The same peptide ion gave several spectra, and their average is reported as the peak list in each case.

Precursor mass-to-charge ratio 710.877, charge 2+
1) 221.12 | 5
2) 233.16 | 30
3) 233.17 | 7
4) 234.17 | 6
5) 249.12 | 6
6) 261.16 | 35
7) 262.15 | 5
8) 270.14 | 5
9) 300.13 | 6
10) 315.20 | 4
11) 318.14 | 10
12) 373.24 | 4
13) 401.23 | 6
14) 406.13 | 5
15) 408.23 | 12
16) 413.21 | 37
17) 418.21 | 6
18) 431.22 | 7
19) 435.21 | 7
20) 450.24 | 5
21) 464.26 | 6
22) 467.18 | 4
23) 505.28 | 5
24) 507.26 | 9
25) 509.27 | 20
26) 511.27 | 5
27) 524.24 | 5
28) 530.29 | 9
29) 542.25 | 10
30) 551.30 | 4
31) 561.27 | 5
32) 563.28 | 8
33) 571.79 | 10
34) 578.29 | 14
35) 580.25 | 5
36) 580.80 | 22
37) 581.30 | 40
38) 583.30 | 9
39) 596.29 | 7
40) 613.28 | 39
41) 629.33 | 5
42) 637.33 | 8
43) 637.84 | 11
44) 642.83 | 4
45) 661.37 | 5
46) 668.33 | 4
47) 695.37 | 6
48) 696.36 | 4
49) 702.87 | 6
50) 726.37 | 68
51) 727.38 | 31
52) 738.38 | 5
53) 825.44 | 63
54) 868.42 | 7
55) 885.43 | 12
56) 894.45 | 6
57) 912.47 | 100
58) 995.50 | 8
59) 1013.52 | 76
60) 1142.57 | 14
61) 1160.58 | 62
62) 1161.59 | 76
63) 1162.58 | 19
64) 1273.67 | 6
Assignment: FLFTSVLAEHEK
Confidence: secure, 99%
Theoretical neutral mass: 1419.7398 Da
Intensity explained: 79%
Backbone bonds with an ion: 9 of 11
Identified fragments: 413.21 -> y3 | 542.25 -> y4 | 613.28 -> y5 | 726.37 -> y6 | 825.44 -> y7 | 912.47 -> y8 | 1013.52 -> y9 | 507.26 -> y9^2+ | 1160.58 -> y10 | 580.80 -> y10^2+ | 1273.67 -> y11 | 637.33 -> y11^2+ | 261.16 -> b2 | 408.23 -> b3 | 509.27 -> b4 | 596.29 -> b5 | 695.37 -> b6 | 524.24 -> y4-H2O | 894.45 -> y8-H2O | 995.50 -> y9-H2O | 1142.57 -> y10-H2O | 571.79 -> y10-H2O^2+ | 578.29 -> b5-H2O | 233.16 -> a2 | 221.12 -> int(FT-CO) | 249.12 -> int(FT) | 401.23 -> int(TSVL) | 467.18 -> int(AEHE) | 262.15 -> b2 isotope | 696.36 -> b6 isotope | 727.38 -> y6 isotope | 1161.59 -> y10 isotope | 1162.58 -> y10 2nd isotope

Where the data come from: Derived from Zea mays. Frag. method: CID.